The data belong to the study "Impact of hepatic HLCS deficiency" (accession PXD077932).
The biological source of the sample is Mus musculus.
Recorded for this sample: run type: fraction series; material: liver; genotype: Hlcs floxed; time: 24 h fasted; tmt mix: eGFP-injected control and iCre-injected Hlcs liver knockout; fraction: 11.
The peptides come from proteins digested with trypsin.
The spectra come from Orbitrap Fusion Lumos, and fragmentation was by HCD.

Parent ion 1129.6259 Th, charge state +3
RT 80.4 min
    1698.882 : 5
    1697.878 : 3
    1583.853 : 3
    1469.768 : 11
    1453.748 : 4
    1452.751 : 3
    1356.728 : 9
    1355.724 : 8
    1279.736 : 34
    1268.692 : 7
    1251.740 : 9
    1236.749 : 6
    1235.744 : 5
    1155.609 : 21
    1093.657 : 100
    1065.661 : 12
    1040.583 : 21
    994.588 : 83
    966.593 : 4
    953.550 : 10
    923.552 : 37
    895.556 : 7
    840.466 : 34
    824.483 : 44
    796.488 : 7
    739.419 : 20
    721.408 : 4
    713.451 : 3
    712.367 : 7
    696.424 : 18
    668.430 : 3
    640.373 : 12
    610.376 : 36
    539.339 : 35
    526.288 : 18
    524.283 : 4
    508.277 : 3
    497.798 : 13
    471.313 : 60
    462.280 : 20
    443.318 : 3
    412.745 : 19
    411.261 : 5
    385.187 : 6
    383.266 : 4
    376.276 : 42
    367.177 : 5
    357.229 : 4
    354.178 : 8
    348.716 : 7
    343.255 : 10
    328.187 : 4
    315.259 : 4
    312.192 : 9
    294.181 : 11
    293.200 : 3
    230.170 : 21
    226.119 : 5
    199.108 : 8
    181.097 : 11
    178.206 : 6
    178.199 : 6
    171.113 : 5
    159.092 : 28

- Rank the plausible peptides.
  [TMT6plex]-IQPQQVAVWPTLVDINSLDSLTEAYK[TMT6plex]
Confidence: firm, 99%

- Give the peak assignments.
  376.28 y1, 539.34 y2, 610.38 y3, 739.42 y4, 840.47 y5, 953.55 y6, 1040.58 y7, 1155.61 y8, 1268.69 y9, 1355.72 y10, 1469.77 y11, 1697.88 y13, 343.26 b1, 471.31 b2, 696.42 b4, 824.48 b5, 923.55 b6, 994.59 b7, 1093.66 b8, 1279.74 b9, 721.41 y4-H2O, 1452.75 y11-NH3, 315.26 a1, 443.32 a2, 668.43 a4, 796.49 a5, 895.56 a6, 966.59 a7, 1065.66 a8, 1251.74 a9, 171.11 internal VA, 181.10 internal PT-H2O, 199.11 internal PT, 226.12 internal QP, 294.18 internal PTL-H2O, 312.19 internal PTL, 328.19 internal LVD, 354.18 internal QPQ, 367.18 internal WPT-H2O, 385.19 internal WPT, 411.26 internal PTLV, 524.28 internal PQQVA, 526.29 internal PTLVD, 159.09 immonium W, 230.17 intact tag, 1356.73 y10 M+1, 1453.75 y11-NH3 M+1, 1698.88 y13 M+1

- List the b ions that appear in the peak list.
  b1, b2, b4, b5, b6, b7, b8 and b9.

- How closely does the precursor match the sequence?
  A theoretical m/z of 1129.6252 puts the error at +0.6 ppm.

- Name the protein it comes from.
  Peroxisomal acyl-coenzyme A oxidase 1 (Acox1, Q9R0H0), residues 463 to 488; it is shared, with other genes numbering 2.

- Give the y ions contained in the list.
  y1, y2, y3, y4, y5, y6, y7, y8, y9, y10, y11 and y13.